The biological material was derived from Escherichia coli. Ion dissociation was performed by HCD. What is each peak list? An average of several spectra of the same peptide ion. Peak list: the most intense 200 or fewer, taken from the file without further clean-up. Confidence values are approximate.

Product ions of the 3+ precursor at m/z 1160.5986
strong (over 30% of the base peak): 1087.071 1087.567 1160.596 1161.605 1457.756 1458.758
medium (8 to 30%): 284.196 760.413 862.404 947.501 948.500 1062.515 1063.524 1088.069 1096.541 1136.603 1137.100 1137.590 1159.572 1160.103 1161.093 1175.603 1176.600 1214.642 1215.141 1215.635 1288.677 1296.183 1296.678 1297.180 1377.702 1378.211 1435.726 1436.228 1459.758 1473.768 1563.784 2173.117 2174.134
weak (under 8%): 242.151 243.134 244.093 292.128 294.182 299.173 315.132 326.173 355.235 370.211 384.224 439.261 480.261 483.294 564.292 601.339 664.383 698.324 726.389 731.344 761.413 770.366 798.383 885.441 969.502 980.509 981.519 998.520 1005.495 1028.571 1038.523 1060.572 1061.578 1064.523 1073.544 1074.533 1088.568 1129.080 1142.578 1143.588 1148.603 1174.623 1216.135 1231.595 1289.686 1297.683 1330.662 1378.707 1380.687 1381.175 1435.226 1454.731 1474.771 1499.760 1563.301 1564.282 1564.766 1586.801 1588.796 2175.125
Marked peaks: prec 3+ at 1160.596; y22 2+ isotope at 1087.567; y22 2+ at 1087.071; y25 2+ isotope at 1215.141; y12 at 1062.515; y22 2+ 2nd isotope at 1088.069; y13 at 1175.603; y25 2+ at 1214.642; y26 2+ isotope at 1296.678; y25 2+ 2nd isotope at 1215.635; y23 2+ isotope at 1137.100; y23 2+ at 1136.603; y26 2+ at 1296.183; y26 2+ 2nd isotope at 1297.180; y22 isotope at 2174.134; y31 2+ isotope at 1563.784; y8 at 760.413; y23 2+ 2nd isotope at 1137.590; y12 isotope at 1063.524; y13 isotope at 1176.600; y28 2+ isotope at 1435.726; b3 at 284.196; y27 2+ isotope at 1378.211; y22 at 2173.117; y14 at 1288.677; y27 2+ at 1377.702; b21 2+ at 1096.541; y28 2+ 2nd isotope at 1436.228; int(PDL) at 326.173; y25 2+ 3rd isotope at 1216.135; y22 2+ 3rd isotope at 1088.568; y27 2+ 2nd isotope at 1378.707; y26 2+ 3rd isotope at 1297.683; y22 2nd isotope at 2175.125; y31 2+ 3rd isotope at 1564.766; y31 2+ 2nd isotope at 1564.282; y28 2+ at 1435.226; y14 isotope at 1289.686; y12 2nd isotope at 1064.523; y11 at 1005.495; y31 2+ at 1563.301; b6 at 483.294; y21 2+ at 1038.523; int(LAG) at 242.151; y6 at 564.292; b4 at 355.235; int(QD) at 244.093; y8 isotope at 761.413; int(AQD) at 315.132; b8 at 726.389
Top hit: VALAGAQDYYGVVPDLTC[Carbamidomethyl]LGKIIGGGMPVGAFGGR
Confidence: 99%
Modifications: carbamidomethylation on C18
Theoretical neutral mass: 3478.7741 Da
Stretches of unproven order: V1-L3, G5-A6, G11-V12, D15-K21, G25-M27, P28-V29, G30-R35